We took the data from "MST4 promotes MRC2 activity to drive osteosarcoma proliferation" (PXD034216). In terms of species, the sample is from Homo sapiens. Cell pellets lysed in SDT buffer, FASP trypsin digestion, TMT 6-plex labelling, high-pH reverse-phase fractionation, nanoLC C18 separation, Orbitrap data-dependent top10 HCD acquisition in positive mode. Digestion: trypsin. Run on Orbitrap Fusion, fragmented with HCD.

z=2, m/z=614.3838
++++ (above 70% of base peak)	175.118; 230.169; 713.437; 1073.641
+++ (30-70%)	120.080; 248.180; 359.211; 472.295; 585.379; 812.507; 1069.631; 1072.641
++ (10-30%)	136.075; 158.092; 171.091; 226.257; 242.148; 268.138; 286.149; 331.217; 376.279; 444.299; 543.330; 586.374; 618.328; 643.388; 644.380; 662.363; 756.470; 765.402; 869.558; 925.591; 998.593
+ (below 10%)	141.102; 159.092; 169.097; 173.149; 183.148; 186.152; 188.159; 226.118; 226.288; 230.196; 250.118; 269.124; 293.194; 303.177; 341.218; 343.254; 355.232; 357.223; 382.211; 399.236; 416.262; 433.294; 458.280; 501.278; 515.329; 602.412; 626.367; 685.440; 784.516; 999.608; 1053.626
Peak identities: 713.437 [b4]; 175.118 [y1]; 230.169 [intact tag]; 812.507 [b5]; 359.211 [b1]; 585.379 [b3]; 472.295 [b2]; 869.558 [y7]; 286.149 [y2-NH3]; 331.217 [a1]; 756.470 [y6]; 925.591 [b6]; 242.148 [internal LQ]; 643.388 [y5]; 444.299 [a2]; 158.092 [y1-NH3]; 515.329 [y4]; 341.218 [internal LQV]; 303.177 [y2]; 355.232 [internal ILQ]; 416.262 [y3]; 685.440 [a4]; 784.516 [a5]; 626.367 [y5-NH3]; 399.236 [y3-NH3]
Best match: [TMT6plex]-EILQVIQR (very high)
Mods: a TMT 6/10/11-plex tag on the N-terminus
Formula: C52[13C]4H99N14[15N]O15
Monoisotopic mass: 1226.7550 Da
Error: -1.6 ppm
Explained intensity: 54%
Cleavages seen: 7 of 7
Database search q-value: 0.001
Taxon: Homo sapiens